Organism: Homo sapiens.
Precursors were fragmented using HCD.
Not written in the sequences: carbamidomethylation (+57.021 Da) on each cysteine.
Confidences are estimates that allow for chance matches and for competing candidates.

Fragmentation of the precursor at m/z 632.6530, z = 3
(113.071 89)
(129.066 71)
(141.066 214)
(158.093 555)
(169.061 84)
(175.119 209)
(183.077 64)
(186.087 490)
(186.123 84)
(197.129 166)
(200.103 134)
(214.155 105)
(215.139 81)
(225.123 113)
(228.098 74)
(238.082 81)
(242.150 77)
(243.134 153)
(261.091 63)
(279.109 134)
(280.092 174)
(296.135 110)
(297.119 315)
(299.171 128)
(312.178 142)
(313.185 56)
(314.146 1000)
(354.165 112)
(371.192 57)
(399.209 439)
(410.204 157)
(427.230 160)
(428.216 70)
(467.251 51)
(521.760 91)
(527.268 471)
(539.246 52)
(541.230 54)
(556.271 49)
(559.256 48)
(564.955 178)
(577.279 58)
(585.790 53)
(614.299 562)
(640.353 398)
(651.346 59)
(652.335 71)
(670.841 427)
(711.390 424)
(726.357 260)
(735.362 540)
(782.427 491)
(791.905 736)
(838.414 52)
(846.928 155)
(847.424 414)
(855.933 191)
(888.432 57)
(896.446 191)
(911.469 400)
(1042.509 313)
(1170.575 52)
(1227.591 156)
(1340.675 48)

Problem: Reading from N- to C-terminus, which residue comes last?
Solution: It is arginine (R).

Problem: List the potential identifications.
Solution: NAQIELGQMEAALQSHR [99%]

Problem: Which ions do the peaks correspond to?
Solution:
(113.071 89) ?
(129.066 71) ?
(141.066 214) ?
(158.093 555) a2
(169.061 84) b2-17
(175.119 209) y1
(183.077 64) ?
(186.087 490) b2
(186.123 84) ?
(197.129 166) ?
(200.103 134) AQ internal
(214.155 105) QI-28 internal
(215.139 81) IE-28 internal
(225.123 113) IE-18 internal
(228.098 74) ?
(238.082 81) ?
(242.150 77) QI internal
(243.134 153) IE internal
(261.091 63) ME internal
(279.109 134) ?
(280.092 174) ?
(296.135 110) b3-18
(297.119 315) b3-17
(299.171 128) LGQ internal
(312.178 142) y2
(313.185 56) AQI internal
(314.146 1000) b3
(354.165 112) ?
(371.192 57) QIE internal
(399.209 439) y3
(410.204 157) b4-17
(427.230 160) b4
(428.216 70) ELGQ internal
(467.251 51) ?
(521.760 91) y9^2
(527.268 471) y4
(539.246 52) b5-17
(541.230 54) ?
(556.271 49) b5
(559.256 48) ?
(564.955 178) ?
(577.279 58) y10-17^2
(585.790 53) y10^2
(614.299 562) y11^2
(640.353 398) y5
(651.346 59) b6-18
(652.335 71) b6-17
(670.841 427) y12^2
(711.390 424) y6
(726.357 260) y13-18^2
(735.362 540) y13^2
(782.427 491) y7
(791.905 736) y14^2
(838.414 52) ?
(846.928 155) y15-18^2
(847.424 414) y15-17^2
(855.933 191) y15^2
(888.432 57) ?
(896.446 191) ?
(911.469 400) y8
(1042.509 313) y9
(1170.575 52) y10
(1227.591 156) y11
(1340.675 48) y12

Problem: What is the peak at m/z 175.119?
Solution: Ion y1 is the peak at m/z 175.119: the last residue (R), charge 1+.

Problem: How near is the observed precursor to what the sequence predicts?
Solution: The m/z should be 632.6513 in theory, so the error is +2.8 ppm.

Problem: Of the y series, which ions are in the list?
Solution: y1, y2, y3, y4, y5, y6, y7, y8, y9, y10, y11, y12, y13, y14 and y15.